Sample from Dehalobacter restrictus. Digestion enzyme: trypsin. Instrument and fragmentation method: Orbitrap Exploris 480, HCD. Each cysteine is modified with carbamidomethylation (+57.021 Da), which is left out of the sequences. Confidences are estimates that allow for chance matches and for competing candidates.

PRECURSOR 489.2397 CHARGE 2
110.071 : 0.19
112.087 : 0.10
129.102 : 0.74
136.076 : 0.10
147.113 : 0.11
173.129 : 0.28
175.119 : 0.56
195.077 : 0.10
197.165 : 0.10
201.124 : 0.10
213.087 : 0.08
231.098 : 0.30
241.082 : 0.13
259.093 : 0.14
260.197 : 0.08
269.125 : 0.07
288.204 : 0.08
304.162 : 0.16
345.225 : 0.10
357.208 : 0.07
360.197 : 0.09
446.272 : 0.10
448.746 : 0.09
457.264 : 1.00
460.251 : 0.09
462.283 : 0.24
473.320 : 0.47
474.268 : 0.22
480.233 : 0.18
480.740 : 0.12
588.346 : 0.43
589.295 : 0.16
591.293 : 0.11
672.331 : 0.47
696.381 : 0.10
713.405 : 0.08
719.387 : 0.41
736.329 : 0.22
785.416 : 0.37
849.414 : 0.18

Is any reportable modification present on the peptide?
No modifications to list.

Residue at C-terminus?
Residue: lysine (K).

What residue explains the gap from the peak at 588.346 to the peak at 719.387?
It works out to 131.041, which fits methionine (M) (residue mass 131.040).

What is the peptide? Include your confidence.
EEMDGLRK
How sure: very strong
Also possible: -

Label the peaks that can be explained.
imm R-NH3 112.087
y1-H2O 129.102
y1 147.113
a2 231.098
b2-H2O 241.082
b2 259.093
y6²⁺ 360.197
y4 473.320
precursor-H2O²⁺ 480.233
y5 588.346
y6 719.387

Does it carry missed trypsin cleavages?
The number of missed sites is 1: after R7.